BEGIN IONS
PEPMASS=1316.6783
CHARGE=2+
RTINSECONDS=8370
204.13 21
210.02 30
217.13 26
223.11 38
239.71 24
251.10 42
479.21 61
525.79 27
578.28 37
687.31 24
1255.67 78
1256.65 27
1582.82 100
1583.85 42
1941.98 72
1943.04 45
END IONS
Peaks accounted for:
a(2): 223.11
b(2): 251.10
b(4): 479.21
b(5): 578.28
internal PFDPVM: 687.31
y(13): 1255.67
y(16): 1582.82
y(19): 1941.98
Ranking:
1. SYLDVLPFDPVMPIGNVADAAQATK, 90%
Modifications: none
Molecular formula: C119H186N28O37S
Precursor mass error: +6.3 ppm
Protein match: Uncharacterized protein (LtaPh_3538400, A0A640KV72)
Position in protein: 114-138

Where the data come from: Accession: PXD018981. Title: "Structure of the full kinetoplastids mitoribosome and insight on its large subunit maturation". Organisms in this study: Leishmania tarentolae and Trypanosoma cruzi cruzi. Proteins were cut into peptides with trypsin. Peptides were fragmented with HCD and the spectra were recorded on Q Exactive.